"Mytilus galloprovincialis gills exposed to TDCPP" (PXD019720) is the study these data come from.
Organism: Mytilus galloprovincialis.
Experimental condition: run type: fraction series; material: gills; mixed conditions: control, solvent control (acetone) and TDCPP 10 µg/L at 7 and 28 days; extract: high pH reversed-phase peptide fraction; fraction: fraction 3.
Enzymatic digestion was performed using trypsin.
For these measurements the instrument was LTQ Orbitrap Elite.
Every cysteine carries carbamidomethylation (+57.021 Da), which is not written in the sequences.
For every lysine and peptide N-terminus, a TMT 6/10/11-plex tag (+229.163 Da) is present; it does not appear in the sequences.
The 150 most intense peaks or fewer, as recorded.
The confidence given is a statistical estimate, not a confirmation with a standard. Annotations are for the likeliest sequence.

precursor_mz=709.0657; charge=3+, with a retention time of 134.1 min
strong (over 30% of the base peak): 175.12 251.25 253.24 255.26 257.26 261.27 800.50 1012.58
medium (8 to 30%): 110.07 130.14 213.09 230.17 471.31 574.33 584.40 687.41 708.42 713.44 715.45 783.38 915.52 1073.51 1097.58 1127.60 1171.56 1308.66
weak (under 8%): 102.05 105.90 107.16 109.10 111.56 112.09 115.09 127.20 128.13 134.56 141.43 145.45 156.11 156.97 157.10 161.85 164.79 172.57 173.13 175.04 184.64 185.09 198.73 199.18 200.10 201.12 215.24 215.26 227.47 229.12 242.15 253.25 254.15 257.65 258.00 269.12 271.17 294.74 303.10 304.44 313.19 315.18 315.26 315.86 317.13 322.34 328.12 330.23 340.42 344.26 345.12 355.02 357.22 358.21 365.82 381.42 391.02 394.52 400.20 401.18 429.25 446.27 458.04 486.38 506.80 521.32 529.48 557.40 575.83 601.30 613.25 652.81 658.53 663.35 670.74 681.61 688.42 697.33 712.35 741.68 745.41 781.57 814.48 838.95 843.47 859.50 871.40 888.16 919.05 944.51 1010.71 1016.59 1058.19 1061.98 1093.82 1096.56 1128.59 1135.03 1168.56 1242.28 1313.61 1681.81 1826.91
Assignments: y1 +R 175.12, y4 +ASL 446.27, y5 +Q 574.33, y6 +I 687.41, y7 +I 800.50, y8 +D 915.52, y9 +P 1012.58, y10 +D 1127.60, b2 +QL 471.31, b3 +L 584.40, b4 +E 713.44, b9(2+) 663.35, y2-17 271.17, y3-18 357.22, y3-17 358.21, y4-17 429.25, b9-17 1308.66, a1 330.23, internal IQA 313.19, internal DPD 328.12, internal ERD 401.18, imm(E) 102.05, imm(R-17) 112.09, intact tag 230.17, tag reporter 128.13, tag reporter 130.14, y6 isotope 688.42
Best hit: QLLEERDPDIIQASLR
Estimated probability: 0.99
Molecular formula: C89[13C]4H158N25[15N]O30; Backbone bonds with an ion: 11 of 15; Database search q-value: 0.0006; Protein: UNC-45/Cro1/She4 central domain-containing protein (MGAL_10B026981, A0A8B6ECI2); Precursor neutral mass: 2124.175 Da